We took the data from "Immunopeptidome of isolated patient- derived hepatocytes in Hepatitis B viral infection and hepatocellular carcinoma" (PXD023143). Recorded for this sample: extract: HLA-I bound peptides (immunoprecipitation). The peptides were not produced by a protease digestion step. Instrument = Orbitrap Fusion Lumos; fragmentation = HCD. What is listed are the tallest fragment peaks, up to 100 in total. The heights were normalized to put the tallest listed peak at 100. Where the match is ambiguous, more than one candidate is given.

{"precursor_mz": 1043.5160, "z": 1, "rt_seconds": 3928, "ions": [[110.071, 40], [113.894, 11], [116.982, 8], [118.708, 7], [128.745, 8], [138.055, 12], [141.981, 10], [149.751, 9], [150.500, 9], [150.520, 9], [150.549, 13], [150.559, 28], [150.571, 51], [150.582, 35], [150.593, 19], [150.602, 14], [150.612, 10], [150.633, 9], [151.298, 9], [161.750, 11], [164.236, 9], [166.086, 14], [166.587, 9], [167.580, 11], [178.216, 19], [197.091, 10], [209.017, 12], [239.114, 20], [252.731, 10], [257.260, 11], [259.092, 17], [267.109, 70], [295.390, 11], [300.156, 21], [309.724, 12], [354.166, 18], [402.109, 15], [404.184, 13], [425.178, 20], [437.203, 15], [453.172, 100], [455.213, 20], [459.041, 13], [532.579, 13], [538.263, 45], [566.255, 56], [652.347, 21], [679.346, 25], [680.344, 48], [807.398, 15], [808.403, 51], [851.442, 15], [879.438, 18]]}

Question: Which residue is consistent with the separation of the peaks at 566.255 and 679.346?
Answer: They sit 113.091 apart, and that matches leucine or isoleucine (L/I) (residue mass 113.084).

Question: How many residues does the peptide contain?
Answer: Residue count: 9.

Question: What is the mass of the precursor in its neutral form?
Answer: Using (m/z − 1.00728) × 1, the mass is 1042.509 Da.

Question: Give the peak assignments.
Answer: 166.086 = y1 | 267.109 = b2 | 453.172 = b4 | 566.255 = b5 | 679.346 = b6 | 807.398 = b7 | 239.114 = a2 | 425.178 = a4 | 538.263 = a5 | 300.156 = internal GEI | 110.071 = H immonium

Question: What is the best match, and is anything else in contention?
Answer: HEGEILQAF
ID confidence: firm, 99%

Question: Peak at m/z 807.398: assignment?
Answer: You are looking at b7 at m/z 807.398, which corresponds to the first 7 residues (HEGEILQ), charge 1+.

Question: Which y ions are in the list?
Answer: y1.